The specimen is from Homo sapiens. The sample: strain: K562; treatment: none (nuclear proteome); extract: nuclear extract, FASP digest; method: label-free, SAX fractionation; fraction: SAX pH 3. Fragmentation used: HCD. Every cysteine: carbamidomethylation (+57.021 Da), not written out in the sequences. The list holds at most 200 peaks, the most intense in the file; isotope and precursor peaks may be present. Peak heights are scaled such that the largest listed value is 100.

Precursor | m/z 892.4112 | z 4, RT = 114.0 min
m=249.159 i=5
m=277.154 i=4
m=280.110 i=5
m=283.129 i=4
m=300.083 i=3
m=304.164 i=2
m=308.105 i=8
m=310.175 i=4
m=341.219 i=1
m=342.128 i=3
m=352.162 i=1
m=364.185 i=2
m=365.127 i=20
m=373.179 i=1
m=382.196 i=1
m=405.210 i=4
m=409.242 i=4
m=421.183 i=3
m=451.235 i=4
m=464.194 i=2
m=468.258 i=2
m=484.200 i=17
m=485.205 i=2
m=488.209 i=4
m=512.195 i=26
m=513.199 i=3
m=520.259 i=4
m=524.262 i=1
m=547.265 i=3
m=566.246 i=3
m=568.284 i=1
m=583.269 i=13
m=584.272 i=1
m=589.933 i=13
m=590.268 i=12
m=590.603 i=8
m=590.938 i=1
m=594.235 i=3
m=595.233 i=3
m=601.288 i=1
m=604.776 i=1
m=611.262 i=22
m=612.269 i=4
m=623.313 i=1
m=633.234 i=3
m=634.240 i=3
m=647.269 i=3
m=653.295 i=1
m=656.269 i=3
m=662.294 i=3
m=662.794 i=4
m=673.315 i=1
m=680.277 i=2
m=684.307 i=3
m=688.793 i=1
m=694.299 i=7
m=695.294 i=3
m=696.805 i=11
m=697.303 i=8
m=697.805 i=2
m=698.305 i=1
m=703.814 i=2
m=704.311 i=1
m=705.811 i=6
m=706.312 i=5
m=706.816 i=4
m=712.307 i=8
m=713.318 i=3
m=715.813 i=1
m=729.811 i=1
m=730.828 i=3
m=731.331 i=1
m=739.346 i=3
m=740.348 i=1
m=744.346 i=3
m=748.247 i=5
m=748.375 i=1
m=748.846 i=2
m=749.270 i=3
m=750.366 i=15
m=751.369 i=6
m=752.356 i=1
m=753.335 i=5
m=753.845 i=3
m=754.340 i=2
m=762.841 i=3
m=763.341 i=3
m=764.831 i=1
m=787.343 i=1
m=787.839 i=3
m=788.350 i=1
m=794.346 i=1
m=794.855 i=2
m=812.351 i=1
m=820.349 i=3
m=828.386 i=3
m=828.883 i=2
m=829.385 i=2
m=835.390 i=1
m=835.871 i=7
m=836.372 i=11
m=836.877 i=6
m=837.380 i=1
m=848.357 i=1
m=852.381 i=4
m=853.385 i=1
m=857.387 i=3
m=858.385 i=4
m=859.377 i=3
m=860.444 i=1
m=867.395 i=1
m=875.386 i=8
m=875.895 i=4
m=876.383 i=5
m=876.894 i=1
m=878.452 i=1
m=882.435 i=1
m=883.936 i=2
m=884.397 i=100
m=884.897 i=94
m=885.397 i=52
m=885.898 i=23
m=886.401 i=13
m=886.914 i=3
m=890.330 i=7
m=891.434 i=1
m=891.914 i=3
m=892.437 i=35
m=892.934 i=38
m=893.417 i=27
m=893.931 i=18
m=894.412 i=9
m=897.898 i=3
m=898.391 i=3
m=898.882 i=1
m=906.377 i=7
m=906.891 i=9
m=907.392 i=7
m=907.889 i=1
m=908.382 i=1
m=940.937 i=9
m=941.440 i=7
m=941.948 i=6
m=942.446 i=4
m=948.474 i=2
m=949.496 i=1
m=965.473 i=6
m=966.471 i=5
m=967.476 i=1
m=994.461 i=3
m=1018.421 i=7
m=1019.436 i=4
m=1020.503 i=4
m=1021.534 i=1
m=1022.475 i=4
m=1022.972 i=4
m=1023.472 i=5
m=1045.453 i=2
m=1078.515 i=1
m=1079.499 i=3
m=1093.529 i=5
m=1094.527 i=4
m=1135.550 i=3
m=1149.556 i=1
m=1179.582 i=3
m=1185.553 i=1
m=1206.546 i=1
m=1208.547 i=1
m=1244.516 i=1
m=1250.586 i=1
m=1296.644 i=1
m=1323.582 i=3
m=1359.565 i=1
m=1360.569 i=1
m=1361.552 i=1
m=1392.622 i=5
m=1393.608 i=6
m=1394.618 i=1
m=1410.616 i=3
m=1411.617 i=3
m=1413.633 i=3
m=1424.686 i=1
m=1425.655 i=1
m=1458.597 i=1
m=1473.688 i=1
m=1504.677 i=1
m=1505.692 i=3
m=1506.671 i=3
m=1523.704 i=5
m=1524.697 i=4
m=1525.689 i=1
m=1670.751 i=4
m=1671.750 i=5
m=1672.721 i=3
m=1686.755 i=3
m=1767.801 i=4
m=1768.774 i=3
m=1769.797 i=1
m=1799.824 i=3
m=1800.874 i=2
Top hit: VSDAIHNDLQDDSLYLPPCYDDAAKPEDVYK - near certain
Molecular formula: C156H232N38O56S
Theoretical neutral mass: 3565.6195 Da
Protein's organism: Homo sapiens
Stretches of unproven order: V1-H6, N7-D8, D22-A23, P26-E27, Y30-K31
Ions assigned: 249.159: internal LY-CO | 277.154: internal LY | 310.175: y2 | 342.128: internal PED | 364.185: internal SLY | 409.242: y3 | 524.262: y4 | 547.265: b10++ | 568.284: y10++ | 589.933: y15+++ | 590.268: y15+++ 13C | 590.603: y15+++ 13C2 | 590.938: y15+++ 13C3 | 604.776: b11++ | 623.313: b6 | 633.234: internal PPCYD | 634.240: internal PPCYD 13C | 653.295: b12-H2O++ | 662.294: b12++ | 662.794: b12++ 13C | 696.805: b13-H2O++ | 697.303: b13-H2O++ 13C | 697.805: b13-H2O++ 13C2 | 698.305: b13-H2O++ 13C3 | 705.811: b13++ | 706.312: b13++ 13C | 706.816: b13++ 13C2 | 750.366: y6 | 751.369: y6 13C | 753.335: b14-H2O++ | 787.343: y13++ | 835.871: y14++ | 836.372: y14++ 13C | 836.877: y14++ 13C2 | 837.380: y14++ 13C3 | 852.381: b8 | 853.385: b8 13C | 860.444: y7-H2O | 875.386: y15-H2O++ | 875.895: y15-H2O++ 13C | 878.452: y7 | 884.397: y15++ | 884.897: y15++ 13C | 885.397: y15++ 13C2 | 885.898: y15++ 13C3 | 940.937: y16++ | 941.440: y16++ 13C | 941.948: y16++ 13C2 | 942.446: y16++ 13C3 | 949.496: y8 | 965.473: b9 | 966.471: b9 13C | 967.476: b9 13C2 | 1022.475: y17++ | 1022.972: y17++ 13C | 1023.472: y17++ 13C2 | 1093.529: b10 | 1094.527: b10 13C | 1135.550: y10 | 1208.547: b11 | 1250.586: y11 | 1323.582: b12 | 1392.622: b13-H2O | 1393.608: b13-NH3 | 1394.618: b13-NH3 13C | 1410.616: b13 | 1411.617: b13 13C | 1413.633: y12 | 1505.692: b14-H2O | 1506.671: b14-NH3 | 1523.704: b14 | 1524.697: b14 13C | 1525.689: b14 13C2 | 1670.751: y14 | 1671.750: y14 13C | 1686.755: b15 | 1767.801: y15 | 1799.824: b16